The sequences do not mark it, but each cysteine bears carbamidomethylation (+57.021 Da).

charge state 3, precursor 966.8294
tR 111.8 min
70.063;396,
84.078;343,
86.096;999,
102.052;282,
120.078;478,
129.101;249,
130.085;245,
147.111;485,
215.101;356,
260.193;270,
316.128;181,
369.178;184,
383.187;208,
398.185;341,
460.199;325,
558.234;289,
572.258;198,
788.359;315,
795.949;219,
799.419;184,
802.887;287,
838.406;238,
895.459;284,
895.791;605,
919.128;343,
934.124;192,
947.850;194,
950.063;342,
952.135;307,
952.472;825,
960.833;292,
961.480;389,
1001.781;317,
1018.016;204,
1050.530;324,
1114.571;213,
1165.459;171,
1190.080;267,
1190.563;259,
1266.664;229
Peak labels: 147.111 y(1) +K, 260.193 y(2) +L, 952.472 y(16)++, 1050.530 y(18)++ +PV, 1114.571 y(19)++ +K, 895.459 y(23)+++, 215.101 b(2) +VD, 558.234 b(5) +VDE, 799.419 b(7) +LK, 1266.664 b(12), 1190.080 b(21)++, 129.101 y(1)-H2O, 130.085 y(1)-NH3, 960.833 p-H2O+++, 316.128 int(EW), 70.063 P immonium, 86.096 L/I immonium, 120.078 F immonium, 895.791 y(23)+++ 13C
Best candidate: VDVDELKPVAAEWEVEAMPTFLFLK + a sodium ion in place of a proton (+21.982 Da) (site open) - 0.40
Precursor neutral mass: 2897.466 Da

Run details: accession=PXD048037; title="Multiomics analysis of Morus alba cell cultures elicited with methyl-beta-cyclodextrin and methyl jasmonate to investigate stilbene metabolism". Organism(s): Morus alba. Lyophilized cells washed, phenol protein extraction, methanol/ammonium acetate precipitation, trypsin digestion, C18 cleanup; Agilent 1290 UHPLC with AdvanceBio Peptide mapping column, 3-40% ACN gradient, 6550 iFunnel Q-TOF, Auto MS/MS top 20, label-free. Sample details: material: suspension culture cells; extract: total protein, phenol extraction, tryptic digest; time: 72 h. Digestion enzyme: trypsin. The peptide ions were fragmented by CID; the mass spectrometer was 6550 iFunnel Q-TOF LC/MS.